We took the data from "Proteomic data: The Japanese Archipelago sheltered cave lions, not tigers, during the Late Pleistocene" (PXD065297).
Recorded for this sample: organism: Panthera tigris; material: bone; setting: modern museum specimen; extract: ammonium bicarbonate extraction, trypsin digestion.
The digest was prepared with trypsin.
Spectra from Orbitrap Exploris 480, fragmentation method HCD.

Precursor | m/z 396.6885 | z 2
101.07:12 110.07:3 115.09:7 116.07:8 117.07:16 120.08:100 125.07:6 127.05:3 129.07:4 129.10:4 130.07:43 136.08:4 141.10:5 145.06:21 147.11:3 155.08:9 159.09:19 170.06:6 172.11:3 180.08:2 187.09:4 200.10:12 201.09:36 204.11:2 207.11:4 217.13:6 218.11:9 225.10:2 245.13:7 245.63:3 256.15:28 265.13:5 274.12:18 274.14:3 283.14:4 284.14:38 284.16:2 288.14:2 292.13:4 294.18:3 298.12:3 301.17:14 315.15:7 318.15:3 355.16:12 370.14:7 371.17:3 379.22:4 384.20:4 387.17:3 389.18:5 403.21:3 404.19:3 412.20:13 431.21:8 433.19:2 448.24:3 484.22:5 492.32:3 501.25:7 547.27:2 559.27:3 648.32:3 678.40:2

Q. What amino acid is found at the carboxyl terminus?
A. That is alanine (A).

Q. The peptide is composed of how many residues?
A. Residue count: 7.

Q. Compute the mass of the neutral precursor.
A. 791.362 Da. Working: subtract the proton mass 1.00728 from the m/z, then multiply by 2.

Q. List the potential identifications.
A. GSFPWQA
Reliability: probable, 95%
Other contenders: -

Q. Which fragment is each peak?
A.
- F immonium, 120.08
- internal-PW, 284.14
- y2-NH3+, 201.09
- internal-PW-CO, 256.15
- b2+, 145.06
- W immonium, 159.09
- b3-H2O+, 274.12
- a2+, 117.07
- internal-PWQ, 412.20
- y2-H2O+, 200.10
- Q immonium, 101.07
- y2+, 218.11
- internal-FPW, 431.21
- internal-FP, 245.13
- y4+, 501.25
- internal-WQ, 315.15
- internal-FP-CO, 217.13
- y4-NH3+, 484.22
- b4+, 389.18
- b3+, 292.13
- b2-H2O+, 127.05
- y3-NH3+, 387.17
- y5+, 648.32
- internal-FPWQ, 559.27
- b4-H2O+, 371.17
- y3+, 404.19

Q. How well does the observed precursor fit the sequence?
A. The expected m/z is 396.6874, making the error +2.8 ppm.

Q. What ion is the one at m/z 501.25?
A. Peak at m/z 501.25, assigned y4+: the last 4 residues (PWQA), charge 1+.